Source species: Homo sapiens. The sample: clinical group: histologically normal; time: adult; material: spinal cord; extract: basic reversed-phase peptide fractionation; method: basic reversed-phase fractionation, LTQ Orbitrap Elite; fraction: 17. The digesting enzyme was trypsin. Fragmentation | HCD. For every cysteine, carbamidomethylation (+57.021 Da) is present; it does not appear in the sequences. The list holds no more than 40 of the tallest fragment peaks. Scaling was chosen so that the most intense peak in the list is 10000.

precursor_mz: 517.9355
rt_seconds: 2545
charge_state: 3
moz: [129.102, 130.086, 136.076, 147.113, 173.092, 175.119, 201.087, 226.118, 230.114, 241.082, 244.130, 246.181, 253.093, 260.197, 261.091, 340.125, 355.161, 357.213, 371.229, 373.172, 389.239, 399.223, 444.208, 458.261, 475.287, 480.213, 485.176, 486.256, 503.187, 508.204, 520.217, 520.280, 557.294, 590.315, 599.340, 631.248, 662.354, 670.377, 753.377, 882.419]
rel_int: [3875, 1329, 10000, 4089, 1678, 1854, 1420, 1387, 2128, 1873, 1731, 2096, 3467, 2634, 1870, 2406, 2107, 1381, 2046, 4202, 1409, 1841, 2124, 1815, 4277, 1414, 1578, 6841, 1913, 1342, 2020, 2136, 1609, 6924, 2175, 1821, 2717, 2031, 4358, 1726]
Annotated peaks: 129.10 y1-H2O | 130.09 y1-NH3 | 136.08 imm. Y | 147.11 y1 | 173.09 internal AE-CO | 201.09 internal AE | 226.12 b2-H2O | 230.11 internal TQ | 244.13 b2 | 246.18 y2 | 355.16 b3-H2O | 357.21 y3-NH3 | 371.23 internal KEI | 373.17 b3 | 444.21 internal DTQV | 458.26 y4-NH3 | 475.29 y4 | 486.26 b4 | 508.20 internal YDTQ | 590.32 y5 | 599.34 b5 | 670.38 b6 | 753.38 y6 | 882.42 y7
Possible peptides:
1. DKEIIAEYDTQVK (prob. 0.98)
Elemental formula: C68H110N16O25 | Calculated monoisotopic mass: 1550.7828 Da | Precursor error: +1.2 ppm | Intensity explained: 69% | Backbone bonds with an ion: 10 of 12 | Observed mass: 1550.785 Da | Residues whose order the peaks leave open: D1-K2, T10-Q11